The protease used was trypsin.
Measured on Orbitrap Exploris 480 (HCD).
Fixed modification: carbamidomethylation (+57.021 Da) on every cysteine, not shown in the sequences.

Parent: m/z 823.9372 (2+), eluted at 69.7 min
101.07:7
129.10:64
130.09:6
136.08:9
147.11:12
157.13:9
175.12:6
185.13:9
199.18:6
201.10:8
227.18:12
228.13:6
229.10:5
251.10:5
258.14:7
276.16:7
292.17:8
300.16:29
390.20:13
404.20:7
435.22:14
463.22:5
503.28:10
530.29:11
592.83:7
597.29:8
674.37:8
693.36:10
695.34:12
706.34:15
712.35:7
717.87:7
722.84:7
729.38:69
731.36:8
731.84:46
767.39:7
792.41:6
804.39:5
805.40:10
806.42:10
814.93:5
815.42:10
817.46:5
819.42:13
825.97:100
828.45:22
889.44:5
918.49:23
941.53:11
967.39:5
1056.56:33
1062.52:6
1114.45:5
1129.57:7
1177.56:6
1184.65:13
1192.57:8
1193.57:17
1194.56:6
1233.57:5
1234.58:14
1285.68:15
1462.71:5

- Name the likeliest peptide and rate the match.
  #1 LADYKDIVPELNEK (99%)

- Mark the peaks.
  y6 at 729.38, y1-H2O at 129.10, y9 at 1056.56, b3 at 300.16, b8 at 918.49, y7 at 828.45, b6 at 706.34, a4 at 435.22, y10 at 1184.65, b7 at 819.42, y3 at 390.20, y1 at 147.11, y8 at 941.53, parent-NH3^2+ at 815.42, y4 at 503.28, b2 at 185.13, a2 at 157.13, Imm-Y at 136.08, y11^2+ at 674.37, int(YK) at 292.17, y2 at 276.16, y6-NH3 at 712.35, y2-H2O at 258.14, y10^2+ at 592.83, y13^2+ at 767.39, int(LN) at 228.13, y1-NH3 at 130.09, b4 at 463.22, parent-H2O^2+ at 814.93

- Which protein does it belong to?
  Uncharacterized protein (DWX27_11385, A0AAQ0RSR5, Bacteroides intestinalis), residues 159 to 172.